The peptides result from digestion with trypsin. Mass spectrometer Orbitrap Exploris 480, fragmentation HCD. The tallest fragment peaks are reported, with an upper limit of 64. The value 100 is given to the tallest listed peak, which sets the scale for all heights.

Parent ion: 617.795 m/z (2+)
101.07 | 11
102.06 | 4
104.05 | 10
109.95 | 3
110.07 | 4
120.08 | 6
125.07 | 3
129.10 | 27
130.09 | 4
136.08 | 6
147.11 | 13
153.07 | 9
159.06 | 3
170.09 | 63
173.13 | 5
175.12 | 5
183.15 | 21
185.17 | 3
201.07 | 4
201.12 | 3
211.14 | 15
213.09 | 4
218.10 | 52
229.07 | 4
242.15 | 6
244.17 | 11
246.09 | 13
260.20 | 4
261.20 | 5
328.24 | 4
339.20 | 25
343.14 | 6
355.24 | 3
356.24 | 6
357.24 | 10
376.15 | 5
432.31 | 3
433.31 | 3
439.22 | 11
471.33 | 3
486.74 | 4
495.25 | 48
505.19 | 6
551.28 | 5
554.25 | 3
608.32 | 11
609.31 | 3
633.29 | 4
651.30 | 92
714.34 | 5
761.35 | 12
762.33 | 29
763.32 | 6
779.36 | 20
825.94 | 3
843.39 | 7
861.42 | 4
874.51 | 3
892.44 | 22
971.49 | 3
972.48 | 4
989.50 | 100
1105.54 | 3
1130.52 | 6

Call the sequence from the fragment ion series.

A neutral mass of 1233.575 Da follows from the precursor at m/z 617.795 with charge 2+.

y fragments, read from the C-terminus, starting with one water and one proton (19.018):
y1 147.11: +128.09 = K
y3 439.22: +292.11 = a gap that may be E + Y (this step gives no order)
y4 554.25: +115.03 = D
y5 651.30: +97.05 = P
y6 779.36: +128.06 = Q
y7 892.44: +113.08 = L/I
y8 989.50: +97.06 = P
From the end of the y ladder to the whole peptide (MH+): 245.08 = a gap that may be M + N (this step gives no order)

From the N-terminus, the b series, with one proton (1.007) as its origin:
b2 246.09: +245.08 = a gap that may be M + N (this step gives no order)
b3 343.14: +97.05 = P

Putting the steps together: {245.08}PLQPD{292.11}K. This is not a full sequence. L is written for L/I.

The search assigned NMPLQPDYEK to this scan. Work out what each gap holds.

NM accounts for the 245.08 gap (calc. 245.083).
YE accounts for the 292.11 gap (calc. 292.106).
The peptide's calculated mass is 1233.570 Da.

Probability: 0.99
Marked peaks: y_8 at 989.50, y_5 at 651.30, a_2 at 218.10, y_8^2 at 495.25, y_6-17 at 762.33, y_1-18 at 129.10, int. PLQ at 339.20, y_7 at 892.44, int. PL-28 at 183.15, y_6 at 779.36, int. PL at 211.14, b_2 at 246.09, y_1 at 147.11, y_6-18 at 761.35, y_3 at 439.22, immonium Q at 101.07, immonium M at 104.05, immonium Y at 136.08, int. PDYE at 505.19, b_3 at 343.14, int. LQ at 242.15, int. PLQPD at 551.28, int. PDY at 376.15, int. PLQPDY at 714.34, y_5-18 at 633.29, immonium E at 102.06, y_1-17 at 130.09, int. PD at 213.09, y_8-17^2 at 486.74, b_2-17 at 229.07, y_8-18 at 971.49, y_4 at 554.25